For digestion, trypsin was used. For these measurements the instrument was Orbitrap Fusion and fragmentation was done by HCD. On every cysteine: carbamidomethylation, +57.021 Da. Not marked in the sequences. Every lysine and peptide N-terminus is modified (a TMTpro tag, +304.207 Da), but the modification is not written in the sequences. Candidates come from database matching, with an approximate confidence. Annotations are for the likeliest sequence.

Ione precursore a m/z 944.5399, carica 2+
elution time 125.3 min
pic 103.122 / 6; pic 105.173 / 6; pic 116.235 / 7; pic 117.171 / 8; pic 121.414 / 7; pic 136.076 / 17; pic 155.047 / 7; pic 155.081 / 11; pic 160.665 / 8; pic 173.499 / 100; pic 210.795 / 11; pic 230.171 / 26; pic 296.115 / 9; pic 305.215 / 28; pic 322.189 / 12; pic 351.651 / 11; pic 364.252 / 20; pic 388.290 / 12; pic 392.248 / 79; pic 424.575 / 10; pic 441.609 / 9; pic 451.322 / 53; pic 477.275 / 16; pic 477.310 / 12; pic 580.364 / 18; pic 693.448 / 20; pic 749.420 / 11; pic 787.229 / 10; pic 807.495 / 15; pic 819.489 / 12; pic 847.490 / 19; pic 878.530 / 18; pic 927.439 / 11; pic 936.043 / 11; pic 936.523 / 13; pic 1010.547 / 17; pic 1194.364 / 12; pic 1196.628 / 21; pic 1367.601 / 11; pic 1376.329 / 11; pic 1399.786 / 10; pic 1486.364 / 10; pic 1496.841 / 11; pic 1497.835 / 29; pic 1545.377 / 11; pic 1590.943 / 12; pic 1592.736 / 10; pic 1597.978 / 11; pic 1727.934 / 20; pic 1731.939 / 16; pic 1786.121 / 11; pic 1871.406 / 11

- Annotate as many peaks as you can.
  392.25 [b1], 451.32 [y1], 305.22 [tag ion], 693.45 [y3], 364.25 [a1], 847.49 [b6], 878.53 [y5], 580.36 [y2], 1010.55 [b7], 136.08 [immonium Y], 807.50 [y4], 819.49 [a6], 1496.84 [y11], 1399.79 [y10]

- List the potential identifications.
  SPSTGLYANLEK
Posterior probability: 99%

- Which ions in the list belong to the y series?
  y1, y2, y3, y4, y5, y10 and y11.

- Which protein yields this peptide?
  NAD-dependent protein deacetylase sirtuin-2 (Sirt2, Q8VDQ8), residues 98 to 109.